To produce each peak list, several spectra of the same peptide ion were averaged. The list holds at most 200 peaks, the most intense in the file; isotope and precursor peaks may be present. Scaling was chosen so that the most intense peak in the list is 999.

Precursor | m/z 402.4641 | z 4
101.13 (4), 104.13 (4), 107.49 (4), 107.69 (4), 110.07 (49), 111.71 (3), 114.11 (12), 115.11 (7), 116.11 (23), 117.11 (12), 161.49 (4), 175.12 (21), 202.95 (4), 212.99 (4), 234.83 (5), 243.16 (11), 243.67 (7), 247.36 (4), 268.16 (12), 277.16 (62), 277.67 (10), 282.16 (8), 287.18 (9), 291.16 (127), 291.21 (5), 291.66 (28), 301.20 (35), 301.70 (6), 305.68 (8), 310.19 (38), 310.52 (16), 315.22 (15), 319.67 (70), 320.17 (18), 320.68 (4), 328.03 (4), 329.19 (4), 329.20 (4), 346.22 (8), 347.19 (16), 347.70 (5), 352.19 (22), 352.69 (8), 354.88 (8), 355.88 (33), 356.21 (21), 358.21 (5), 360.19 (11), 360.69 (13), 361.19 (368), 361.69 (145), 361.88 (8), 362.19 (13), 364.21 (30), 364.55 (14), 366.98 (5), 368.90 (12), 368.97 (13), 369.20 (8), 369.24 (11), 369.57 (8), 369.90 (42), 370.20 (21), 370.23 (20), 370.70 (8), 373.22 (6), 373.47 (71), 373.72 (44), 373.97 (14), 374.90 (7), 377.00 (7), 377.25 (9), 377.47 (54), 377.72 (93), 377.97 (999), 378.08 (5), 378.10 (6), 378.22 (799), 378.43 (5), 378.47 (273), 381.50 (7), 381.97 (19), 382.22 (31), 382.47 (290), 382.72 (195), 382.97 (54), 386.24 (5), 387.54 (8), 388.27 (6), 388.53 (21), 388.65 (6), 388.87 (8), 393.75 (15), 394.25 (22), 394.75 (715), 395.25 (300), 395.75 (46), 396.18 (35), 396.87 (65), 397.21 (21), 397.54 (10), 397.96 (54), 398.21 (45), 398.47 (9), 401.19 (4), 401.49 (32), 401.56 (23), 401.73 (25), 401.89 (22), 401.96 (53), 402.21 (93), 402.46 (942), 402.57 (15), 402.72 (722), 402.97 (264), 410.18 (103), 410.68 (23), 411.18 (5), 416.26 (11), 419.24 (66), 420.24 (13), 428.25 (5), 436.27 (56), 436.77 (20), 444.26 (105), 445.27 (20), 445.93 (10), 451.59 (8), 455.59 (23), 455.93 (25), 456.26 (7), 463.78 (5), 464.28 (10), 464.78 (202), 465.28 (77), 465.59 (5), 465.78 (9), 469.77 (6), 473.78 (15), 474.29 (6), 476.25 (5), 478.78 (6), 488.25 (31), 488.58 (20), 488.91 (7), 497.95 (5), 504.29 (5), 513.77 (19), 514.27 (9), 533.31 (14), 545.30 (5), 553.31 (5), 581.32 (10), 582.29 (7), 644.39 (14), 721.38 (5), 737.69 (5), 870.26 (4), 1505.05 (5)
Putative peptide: (+144.10)-VAEHGT(+79.97)PK(+144.10)PFR 99%
Mods: an iTRAQ 4-plex tag on the N-terminus, phosphorylation on T6 and an iTRAQ 4-plex tag on K8; Calculated mass: 1605.8272 Da; Intensity explained: 77%
Assignments:
y1	175.12
y3	419.24
y4++	346.22
y5++	394.75
y7++	513.77
y8++	582.29
y8+++	388.53
b2	315.22
b3	444.26
b4	581.32
b4++	291.16
b5++	319.67
b6++	410.18
b8+++	396.87
y5-NH3++	386.24
y6-H3PO4++	436.27
y6-H2O++	476.25
y7-H3PO4++	464.78
y8-H3PO4++	533.31
b4-H2O++	282.16
b6-H3PO4	721.38
b6-H3PO4++	361.19
a3	416.26
precursor-H3PO4++++	377.97
precursor-H2O++++	397.96
precursor++++	402.46
imm. H	110.07
reporter	114.11
reporter	115.11
reporter	116.11
reporter	117.11
b4++ isotope	291.66
b5++ isotope	320.17
b5++ 2nd isotope	320.68
b6-H3PO4++ isotope	361.69
b6-H3PO4++ 2nd isotope	362.19
precursor-H3PO4++++ isotope	378.22
precursor-H3PO4++++ 2nd isotope	378.47
y8+++ isotope	388.87
y5++ isotope	395.25
y5++ 2nd isotope	395.75
b8+++ isotope	397.21
b8+++ 2nd isotope	397.54
precursor-H2O++++ isotope	398.21
precursor-H2O++++ 2nd isotope	398.47
precursor++++ isotope	402.72
precursor++++ 2nd isotope	402.97
b6++ isotope	410.68
b6++ 2nd isotope	411.18
y3 isotope	420.24
y6-H3PO4++ isotope	436.77
b3 isotope	445.27
y7-H3PO4++ isotope	465.28
y7-H3PO4++ 2nd isotope	465.78
y7++ isotope	514.27

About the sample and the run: The sample originates from Mus musculus. Fragmentation: HCD.